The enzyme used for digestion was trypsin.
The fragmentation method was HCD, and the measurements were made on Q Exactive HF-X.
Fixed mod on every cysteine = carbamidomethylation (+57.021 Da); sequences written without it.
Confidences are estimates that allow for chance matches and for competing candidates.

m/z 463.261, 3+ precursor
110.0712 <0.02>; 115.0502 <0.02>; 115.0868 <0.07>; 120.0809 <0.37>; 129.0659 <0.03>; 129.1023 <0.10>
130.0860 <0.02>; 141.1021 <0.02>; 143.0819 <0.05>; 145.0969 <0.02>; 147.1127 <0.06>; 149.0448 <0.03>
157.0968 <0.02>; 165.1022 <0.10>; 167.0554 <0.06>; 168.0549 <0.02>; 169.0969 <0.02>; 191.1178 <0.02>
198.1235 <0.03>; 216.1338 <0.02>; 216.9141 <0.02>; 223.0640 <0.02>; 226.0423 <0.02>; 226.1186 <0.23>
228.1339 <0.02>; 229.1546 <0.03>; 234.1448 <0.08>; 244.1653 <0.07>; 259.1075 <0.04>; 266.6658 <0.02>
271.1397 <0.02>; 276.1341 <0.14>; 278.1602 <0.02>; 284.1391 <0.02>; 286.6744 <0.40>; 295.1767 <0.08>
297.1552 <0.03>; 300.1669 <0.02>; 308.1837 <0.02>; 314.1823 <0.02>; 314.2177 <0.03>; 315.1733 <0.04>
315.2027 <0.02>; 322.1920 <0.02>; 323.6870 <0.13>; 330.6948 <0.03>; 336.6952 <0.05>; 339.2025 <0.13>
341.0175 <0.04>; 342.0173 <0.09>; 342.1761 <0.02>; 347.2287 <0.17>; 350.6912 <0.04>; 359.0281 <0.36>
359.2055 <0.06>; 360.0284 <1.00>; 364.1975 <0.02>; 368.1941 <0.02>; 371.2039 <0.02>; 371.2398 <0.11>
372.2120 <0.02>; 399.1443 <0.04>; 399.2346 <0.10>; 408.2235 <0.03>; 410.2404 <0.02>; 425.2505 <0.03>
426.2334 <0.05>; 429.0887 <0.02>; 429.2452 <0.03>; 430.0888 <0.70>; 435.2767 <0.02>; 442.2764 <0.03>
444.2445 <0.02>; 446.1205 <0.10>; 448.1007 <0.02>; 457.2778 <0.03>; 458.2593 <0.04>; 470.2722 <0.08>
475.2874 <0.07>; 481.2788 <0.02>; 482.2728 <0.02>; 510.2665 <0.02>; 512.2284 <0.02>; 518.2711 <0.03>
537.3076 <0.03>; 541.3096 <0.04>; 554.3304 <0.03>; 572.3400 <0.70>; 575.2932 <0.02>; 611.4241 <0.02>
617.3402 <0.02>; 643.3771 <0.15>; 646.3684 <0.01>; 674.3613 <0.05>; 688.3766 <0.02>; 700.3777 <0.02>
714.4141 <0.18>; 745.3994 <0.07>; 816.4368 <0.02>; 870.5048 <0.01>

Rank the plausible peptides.
  FQK(+114.04)GVAAPQLSK: 0.99

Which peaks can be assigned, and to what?
120.0809,imm(F)
129.1023,y1-H2O
130.0860,y1-NH3
147.1127,y1
216.1338,y2-H2O
228.1339,internal GVA
234.1448,y2
259.1075,b2-NH3
276.1341,b2
278.1602,y5-NH3++
286.6744,y5++
297.1552,internal APQ
322.1920,y6++
339.2025,internal PQL
347.2287,y3
364.1975,b6-H2O++
368.1941,internal AAPQ
399.2346,internal K(+114.04)GV
410.2404,internal APQL
426.2334,internal PQLS
457.2778,y4-H2O
458.2593,y4-NH3
470.2722,internal K(+114.04)GVA
475.2874,y4
518.2711,b3
554.3304,y5-H2O
572.3400,y5
575.2932,b4
643.3771,y6
646.3684,a5
674.3613,b5
714.4141,y7
745.3994,b6
816.4368,b7
870.5048,y9